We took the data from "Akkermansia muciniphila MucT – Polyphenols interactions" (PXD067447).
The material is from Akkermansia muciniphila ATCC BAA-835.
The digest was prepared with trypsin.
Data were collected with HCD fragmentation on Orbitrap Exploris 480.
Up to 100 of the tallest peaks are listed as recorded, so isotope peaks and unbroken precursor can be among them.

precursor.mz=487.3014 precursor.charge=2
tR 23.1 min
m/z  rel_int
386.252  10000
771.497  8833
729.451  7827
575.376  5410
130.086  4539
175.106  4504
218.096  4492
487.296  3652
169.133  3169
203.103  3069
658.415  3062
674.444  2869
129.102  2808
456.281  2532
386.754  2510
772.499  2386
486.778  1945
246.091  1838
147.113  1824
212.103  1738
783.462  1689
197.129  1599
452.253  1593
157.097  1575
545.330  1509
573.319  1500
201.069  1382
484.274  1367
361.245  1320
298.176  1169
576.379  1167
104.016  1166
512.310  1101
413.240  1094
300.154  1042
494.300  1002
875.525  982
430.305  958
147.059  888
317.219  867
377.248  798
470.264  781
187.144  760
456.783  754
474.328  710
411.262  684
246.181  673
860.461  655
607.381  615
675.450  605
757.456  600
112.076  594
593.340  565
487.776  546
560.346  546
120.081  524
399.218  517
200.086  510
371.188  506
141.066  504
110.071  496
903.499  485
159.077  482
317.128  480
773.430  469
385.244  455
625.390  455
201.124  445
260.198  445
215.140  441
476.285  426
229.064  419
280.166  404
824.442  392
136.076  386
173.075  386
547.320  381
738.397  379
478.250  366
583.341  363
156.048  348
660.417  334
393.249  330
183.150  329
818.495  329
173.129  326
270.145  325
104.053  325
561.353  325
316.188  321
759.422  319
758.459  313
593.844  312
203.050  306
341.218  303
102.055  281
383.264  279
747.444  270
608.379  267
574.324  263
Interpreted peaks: y1 = 147.113 | y2 = 260.198 | y3 = 361.245 | y4 = 474.328 | y5 = 575.376 | y6 = 674.444 | y7 = 771.497 | y7^2+ = 386.252 | b2 = 203.103 | b3 = 300.154 | y1-H2O = 129.102 | y1-NH3 = 130.086 | y7-H2O^2+ = 377.248 | a2 = 175.106 | precursor^2+ = 487.296 | internal TPV-H2O = 280.166 | internal TPV = 298.176 | internal TIT = 316.188 | internal PVTI = 411.262 | internal PVTIT = 512.310 | internal PVTITL = 625.390 | y7^2+ isotope = 386.754 | y5 isotope = 576.379 | y6 isotope = 675.450 | y7 isotope = 772.499
Proposed sequence: TTPVTITLK (confidence 0.99)
PTMs: none; Molecular formula: C44H80N10O14; Monoisotopic mass: 972.5855 Da; From protein: DUF4340 domain-containing protein (Amuc_0006, B2UL64); Position in protein: 125-133; Neutral mass: 972.588 Da; Residues whose order the peaks leave open: none